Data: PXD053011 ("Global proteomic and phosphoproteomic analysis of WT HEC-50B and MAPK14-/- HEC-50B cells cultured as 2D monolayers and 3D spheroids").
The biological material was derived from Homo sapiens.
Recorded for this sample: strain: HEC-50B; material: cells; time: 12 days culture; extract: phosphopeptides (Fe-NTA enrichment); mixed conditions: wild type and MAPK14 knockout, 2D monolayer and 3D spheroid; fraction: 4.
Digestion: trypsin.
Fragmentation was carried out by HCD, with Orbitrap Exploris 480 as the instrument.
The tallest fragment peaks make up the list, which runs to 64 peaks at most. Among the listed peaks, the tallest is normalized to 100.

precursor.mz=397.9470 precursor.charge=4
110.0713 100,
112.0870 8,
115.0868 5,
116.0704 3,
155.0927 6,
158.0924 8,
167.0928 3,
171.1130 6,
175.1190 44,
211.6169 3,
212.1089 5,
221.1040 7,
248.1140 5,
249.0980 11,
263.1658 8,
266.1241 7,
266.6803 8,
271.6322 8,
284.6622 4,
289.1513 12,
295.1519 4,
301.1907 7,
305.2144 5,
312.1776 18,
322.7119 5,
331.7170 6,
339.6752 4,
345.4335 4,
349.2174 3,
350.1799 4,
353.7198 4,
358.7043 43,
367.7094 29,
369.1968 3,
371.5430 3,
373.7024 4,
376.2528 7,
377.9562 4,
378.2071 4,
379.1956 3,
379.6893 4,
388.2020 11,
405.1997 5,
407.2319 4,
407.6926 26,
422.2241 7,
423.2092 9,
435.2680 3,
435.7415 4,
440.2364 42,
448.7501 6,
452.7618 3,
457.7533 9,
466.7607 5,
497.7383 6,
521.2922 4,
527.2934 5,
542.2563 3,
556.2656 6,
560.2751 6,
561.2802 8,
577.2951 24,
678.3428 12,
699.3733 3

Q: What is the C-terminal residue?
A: That is arginine (R).

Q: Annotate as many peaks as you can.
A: 175.1190 = y1 +R, 312.1776 = y2 +H, 440.2364 = y3 +Q, 577.2951 = y4 +H, 289.1513 = y4++, 678.3428 = y5 +T, 339.6752 = y5++, 388.2020 = y6++ +P, 376.2528 = b1 +[+304.2071]-A, 266.6803 = b2++ +R, 350.1799 = b3++ +S[+79.9663], 407.6926 = b4++ +D, 158.0924 = y1-NH3, 295.1519 = y2-NH3, 422.2241 = y3-H2O, 423.2092 = y3-NH3, 212.1089 = y3-NH3++, 379.1956 = y6-H2O++, 379.6893 = y6-NH3++, 301.1907 = b3-H3PO4++, 358.7043 = b4-H3PO4++, 407.2319 = b5-H3PO4++, 457.7533 = b6-H3PO4++, 497.7383 = b6-H2O++, 266.1241 = int(HQ), 110.0713 = H immonium, 112.0870 = R-NH3 immonium, 305.2144 = cleaved tag

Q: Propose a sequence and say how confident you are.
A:
1. [+304.2071]-ARS[+79.9663]DPTHQHR (prob. 99%)

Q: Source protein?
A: Dual specificity tyrosine-phosphorylation-regulated kinase 1A (DYRK1A, Q13627), residues 527 to 536.

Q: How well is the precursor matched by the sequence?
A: Computed m/z 397.9471, giving -0.2 ppm error.

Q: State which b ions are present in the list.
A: b1, b2, b3 and b4.

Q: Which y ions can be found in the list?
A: y1, y2, y3, y4, y5 and y6.